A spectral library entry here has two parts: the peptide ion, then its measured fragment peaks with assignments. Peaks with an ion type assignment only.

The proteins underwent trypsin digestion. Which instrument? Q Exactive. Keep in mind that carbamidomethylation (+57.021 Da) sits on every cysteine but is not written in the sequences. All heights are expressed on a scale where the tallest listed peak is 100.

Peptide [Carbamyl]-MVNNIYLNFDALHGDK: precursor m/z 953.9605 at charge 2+
	110.072; 14 = immonium H
	129.103; 13 = y1-H2O
	136.076; 14 = immonium Y
	147.058; 13 = a1
	175.054; 63 = b1
	229.093; 17 = int NN
	274.121; 19 = b2
	319.162; 19 = y3
	328.161; 39 = int VNN
	456.220; 68 = y4
	502.205; 35 = b4
	569.304; 12 = y5
	615.291; 20 = b5
	640.338; 17 = y6
	1016.480; 55 = y9
	1129.566; 54 = y10
	1292.633; 100 = y11
	1405.716; 16 = y12
	1633.774; 14 = y14
Conf.: probable, 85%

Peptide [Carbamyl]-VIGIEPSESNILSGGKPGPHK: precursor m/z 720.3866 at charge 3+
	115.086; 39 = a1
	129.102; 32 = y1-H2O
	130.086; 8 = y1-NH3
	143.081; 41 = b1
	143.117; 11 = int IG-CO
	147.112; 24 = y1
	157.097; 8 = int PS-CO
	171.112; 12 = int IG
	173.128; 13 = int LS-CO
	185.092; 7 = int PS
	201.122; 8 = int LS
	256.166; 50 = b2
	313.186; 72 = b3
	413.239; 10 = int IGIE
	426.265; 8 = b4
	535.298; 46 = y5
	628.287; 10 = int PSESNI
	777.432; 14 = y8
	794.400; 10 = y16-NH3(2+)
	802.924; 84 = y16(2+)
	803.425; 100 = y16(2+) isotope
	803.910; 13 = b16-H2O(2+)
	858.436; 13 = y17-H2O(2+)
	858.931; 30 = y17-NH3(2+)
	864.466; 59 = y9
	867.434; 15 = y17(2+)
	952.494; 11 = y19(2+)
	952.988; 15 = y19(2+) isotope
	977.552; 55 = y10
Conf.: probable, 85%